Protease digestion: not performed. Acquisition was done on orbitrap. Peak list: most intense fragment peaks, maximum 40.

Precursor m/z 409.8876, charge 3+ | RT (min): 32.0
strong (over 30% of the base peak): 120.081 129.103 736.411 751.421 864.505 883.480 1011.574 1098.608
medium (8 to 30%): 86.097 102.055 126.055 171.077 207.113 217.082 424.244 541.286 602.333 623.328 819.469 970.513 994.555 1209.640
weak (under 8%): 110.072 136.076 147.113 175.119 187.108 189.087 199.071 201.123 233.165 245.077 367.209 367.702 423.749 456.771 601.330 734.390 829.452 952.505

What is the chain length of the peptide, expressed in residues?
It has 9 residues.

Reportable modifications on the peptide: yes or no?
No, none to report.

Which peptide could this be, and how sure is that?
ESFLYRREK
How sure: secure

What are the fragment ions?
L/I immonium 86.097 | a1+ 102.055 | F immonium 120.081 | y1-H2O+ 129.103 | Y immonium 136.076 | y1+ 147.113 | a2+ 189.087 | b2-H2O+ 199.071 | b2+ 217.082 | y5-H2O++ 367.209 | y5-NH3++ 367.702 | y6-H2O++ 423.749 | y6-NH3++ 424.244 | y5-NH3+ 734.390 | y5+ 751.421 | y6+ 864.505 | b7+ 952.505 | y7-NH3+ 994.555 | y7+ 1011.574 | y8+ 1098.608

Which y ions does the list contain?
y1, y5, y6, y7 and y8.

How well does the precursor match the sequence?
We calculate m/z 409.8875, so the error is +0.2 ppm.

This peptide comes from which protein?
FLYWCH-type zinc finger-containing protein 1 (FLYWCH1, Q4VC44), residues 434 to 442.

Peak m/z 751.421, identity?
m/z 751.421 = y5+; the last 5 residues (YRREK), charge 1+.